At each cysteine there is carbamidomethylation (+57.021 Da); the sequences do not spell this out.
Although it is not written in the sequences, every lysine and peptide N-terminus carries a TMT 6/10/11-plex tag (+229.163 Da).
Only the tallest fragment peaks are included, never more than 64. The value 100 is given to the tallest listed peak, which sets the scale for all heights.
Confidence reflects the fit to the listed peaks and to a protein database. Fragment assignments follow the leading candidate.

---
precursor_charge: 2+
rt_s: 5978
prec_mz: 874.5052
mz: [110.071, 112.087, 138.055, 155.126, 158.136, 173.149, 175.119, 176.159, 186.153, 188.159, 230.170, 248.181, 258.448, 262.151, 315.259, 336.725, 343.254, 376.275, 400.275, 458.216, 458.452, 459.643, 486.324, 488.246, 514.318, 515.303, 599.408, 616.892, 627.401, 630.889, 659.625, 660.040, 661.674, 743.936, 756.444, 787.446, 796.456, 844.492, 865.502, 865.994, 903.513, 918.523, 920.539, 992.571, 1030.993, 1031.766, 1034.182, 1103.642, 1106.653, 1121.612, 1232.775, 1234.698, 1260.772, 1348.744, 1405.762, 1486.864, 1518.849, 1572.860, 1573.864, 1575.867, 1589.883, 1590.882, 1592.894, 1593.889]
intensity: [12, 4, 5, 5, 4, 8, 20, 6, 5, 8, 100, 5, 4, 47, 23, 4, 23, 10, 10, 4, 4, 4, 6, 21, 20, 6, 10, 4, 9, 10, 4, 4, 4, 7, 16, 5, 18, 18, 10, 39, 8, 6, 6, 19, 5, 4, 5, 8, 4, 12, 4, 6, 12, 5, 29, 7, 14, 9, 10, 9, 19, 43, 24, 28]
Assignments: 175.119: y1; 262.151: y2; 488.246: y4; 992.571: y6; 1121.612: y7; 1234.698: y8; 1348.744: y9; 1405.762: y10; 343.254: b1; 400.275: b2; 514.318: b3; 627.401: b4; 756.444: b5; 903.513: b6; 1260.772: b7; 630.889: b7^2+; 1486.864: b9; 743.936: b9^2+; 787.446: b10^2+; 315.259: a1; 486.324: a3; 599.408: a4; 1232.775: a7; 865.502: precursor-18^2+; 865.994: precursor-17^2+; 112.087: imm R-17; 230.170: tag ion
Matches:
1) LGNIEFKPESR (prob. 99%)
Calculated monoisotopic mass: 1747.0034 Da
Explained intensity: 59%
Backbone bonds with an ion: 9 of 10
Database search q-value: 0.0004
Source protein: Unconventional myosin-Ib (Myo1b, P46735)
Measured neutral mass: 1746.996 Da
Residues the ladder does not order: P8-E9

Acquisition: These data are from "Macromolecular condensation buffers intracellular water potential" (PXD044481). The biological source of the sample is Mus musculus. Sample conditions: material: primary lung fibroblasts; tmt channels: control, hypoosmotic, hyperosmotic, low temperature, high temperature (duplicates) mixed in one run. Digestion of the proteins employed trypsin. Which instrument and fragmentation? Q Exactive and HCD.